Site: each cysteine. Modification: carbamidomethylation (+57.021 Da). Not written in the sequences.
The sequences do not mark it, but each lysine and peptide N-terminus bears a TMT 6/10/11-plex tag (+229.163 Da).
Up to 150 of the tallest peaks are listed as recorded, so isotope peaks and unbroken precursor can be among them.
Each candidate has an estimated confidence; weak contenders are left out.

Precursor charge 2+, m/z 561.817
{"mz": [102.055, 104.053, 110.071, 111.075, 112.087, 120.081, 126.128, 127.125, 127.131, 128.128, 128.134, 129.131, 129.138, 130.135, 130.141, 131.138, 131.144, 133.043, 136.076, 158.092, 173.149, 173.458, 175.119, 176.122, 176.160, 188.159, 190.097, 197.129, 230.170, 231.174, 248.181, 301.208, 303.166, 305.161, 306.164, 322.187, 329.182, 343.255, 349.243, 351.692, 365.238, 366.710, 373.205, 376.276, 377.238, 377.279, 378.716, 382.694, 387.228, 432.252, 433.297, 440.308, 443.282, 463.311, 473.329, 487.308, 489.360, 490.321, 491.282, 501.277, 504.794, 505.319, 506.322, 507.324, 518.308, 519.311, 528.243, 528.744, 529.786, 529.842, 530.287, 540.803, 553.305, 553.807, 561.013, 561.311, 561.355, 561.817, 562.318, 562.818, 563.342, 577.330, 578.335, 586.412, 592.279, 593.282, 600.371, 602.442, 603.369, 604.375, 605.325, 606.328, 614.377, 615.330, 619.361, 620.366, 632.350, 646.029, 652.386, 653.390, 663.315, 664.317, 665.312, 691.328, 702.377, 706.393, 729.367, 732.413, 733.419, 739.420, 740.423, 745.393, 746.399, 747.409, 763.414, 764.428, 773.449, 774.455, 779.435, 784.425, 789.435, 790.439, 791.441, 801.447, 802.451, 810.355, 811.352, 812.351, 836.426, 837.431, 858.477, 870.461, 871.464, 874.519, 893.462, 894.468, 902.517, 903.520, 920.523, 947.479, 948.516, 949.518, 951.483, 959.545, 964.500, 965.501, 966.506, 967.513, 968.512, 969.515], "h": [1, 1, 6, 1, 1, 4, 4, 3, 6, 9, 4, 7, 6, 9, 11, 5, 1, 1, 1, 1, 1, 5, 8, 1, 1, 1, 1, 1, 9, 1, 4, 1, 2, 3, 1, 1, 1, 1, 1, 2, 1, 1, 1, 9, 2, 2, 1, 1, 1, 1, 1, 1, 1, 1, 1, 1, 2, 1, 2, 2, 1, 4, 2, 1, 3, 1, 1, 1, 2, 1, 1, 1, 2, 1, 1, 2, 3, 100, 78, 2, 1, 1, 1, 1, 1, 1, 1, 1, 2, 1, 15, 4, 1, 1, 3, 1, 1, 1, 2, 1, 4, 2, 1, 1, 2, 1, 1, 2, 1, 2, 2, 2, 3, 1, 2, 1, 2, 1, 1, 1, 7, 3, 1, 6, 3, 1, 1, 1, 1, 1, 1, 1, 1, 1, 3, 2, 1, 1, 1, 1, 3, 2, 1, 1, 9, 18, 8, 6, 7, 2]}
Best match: FNNPVFR
Certainty: 0.99
Molecular formula: C50[13C]4H80N13[15N]O12
Calculated monoisotopic mass: 1121.6185 Da
Matched intensity: 64%
Backbone bonds with an ion: 6 of 6
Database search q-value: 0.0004
Order taken from the database: none
Marked peaks: 112.087 (Imm-R-NH3); 120.081 (Imm-F); 126.128 (tag reporter); 127.125 (tag reporter); 127.131 (tag reporter); 128.128 (tag reporter); 128.134 (tag reporter); 129.131 (tag reporter); 129.138 (tag reporter); 130.135 (tag reporter); 130.141 (tag reporter); 131.138 (tag reporter); 131.144 (tag reporter); 158.092 (y1-NH3); 175.119 (y1); 176.122 (y1 isotope); 230.170 (whole tag); 231.174 (whole tag isotope); 305.161 (y2-NH3); 306.164 (y2-NH3 isotope); 322.187 (y2); 349.243 (a1); 377.238 (b1); 491.282 (b2); 501.277 (y4-NH3); 518.308 (y4); 519.311 (y4 isotope); 553.305 (p-NH3++); 553.807 (p-NH3++ isotope); 561.817 (p++); 562.318 (p++ isotope); 562.818 (p++ 2nd isotope); 577.330 (a3); 578.335 (a3 isotope); 605.325 (b3); 606.328 (b3 isotope); 615.330 (y5-NH3); 632.350 (y5); 702.377 (b4); 729.367 (y6-NH3); 746.399 (y6); 747.409 (y6 isotope); 773.449 (a5); 774.455 (a5 isotope); 784.425 (b5-NH3); 801.447 (b5); 802.451 (b5 isotope); 920.523 (a6); 948.516 (b6); 949.518 (b6 isotope)

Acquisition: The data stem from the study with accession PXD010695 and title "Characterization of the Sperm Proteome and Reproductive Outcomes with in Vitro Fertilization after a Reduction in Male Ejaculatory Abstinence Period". Sample from Homo sapiens. Experimental condition: material: sperm from semen; clinical group: normal. Enzymatic digestion was performed using trypsin. Fragment spectra were generated by HCD and measured on Orbitrap Fusion.